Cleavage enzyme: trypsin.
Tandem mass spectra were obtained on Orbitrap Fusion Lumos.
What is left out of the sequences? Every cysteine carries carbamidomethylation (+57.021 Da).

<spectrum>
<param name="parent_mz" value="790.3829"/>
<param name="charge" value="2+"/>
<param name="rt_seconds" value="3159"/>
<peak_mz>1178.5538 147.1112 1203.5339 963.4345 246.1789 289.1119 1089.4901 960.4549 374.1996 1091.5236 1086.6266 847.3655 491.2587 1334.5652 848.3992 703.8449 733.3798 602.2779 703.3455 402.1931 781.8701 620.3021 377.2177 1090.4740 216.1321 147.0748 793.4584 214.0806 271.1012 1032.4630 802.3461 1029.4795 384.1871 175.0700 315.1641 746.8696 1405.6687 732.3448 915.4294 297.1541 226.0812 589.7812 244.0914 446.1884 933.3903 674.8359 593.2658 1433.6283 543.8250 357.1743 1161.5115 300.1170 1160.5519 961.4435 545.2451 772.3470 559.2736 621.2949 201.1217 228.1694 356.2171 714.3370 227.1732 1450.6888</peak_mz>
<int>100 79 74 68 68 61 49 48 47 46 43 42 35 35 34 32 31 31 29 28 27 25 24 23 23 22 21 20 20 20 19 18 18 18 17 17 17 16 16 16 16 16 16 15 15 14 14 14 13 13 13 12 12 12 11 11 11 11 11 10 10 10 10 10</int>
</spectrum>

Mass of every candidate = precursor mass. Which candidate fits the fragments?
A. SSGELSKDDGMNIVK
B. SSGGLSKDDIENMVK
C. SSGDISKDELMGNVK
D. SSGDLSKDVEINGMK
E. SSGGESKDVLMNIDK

B

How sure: near certain, 99%
Peak annotations:
147.0748,a2
147.1112,y1
175.0700,b2
201.1217,int LS
214.0806,b3-H2O
216.1321,int SK
226.0812,int EN-H2O
228.1694,y2-H2O
244.0914,int EN
246.1789,y2
271.1012,b4-H2O
289.1119,b4
315.1641,int SGGL
357.1743,int IEN
374.1996,a5
377.2177,y3
384.1871,b5-H2O
402.1931,b5
491.2587,y4
545.2451,b11(2+)
589.7812,y10(2+)
593.2658,b12-H2O(2+)
602.2779,b12(2+)
620.3021,y5
674.8359,y12(2+)
703.3455,y13(2+)
703.8449,y13(2+) iso1
714.3370,b8-H2O
732.3448,b8
733.3798,y6
746.8696,y14(2+)
781.8701,parent-NH3(2+)
847.3655,b9
848.3992,y7
960.4549,b10
963.4345,y8
1089.4901,b11
1091.5236,y9
1160.5519,y10-H2O
1178.5538,y10
1203.5339,b12
1334.5652,b13
1405.6687,y13
1433.6283,b14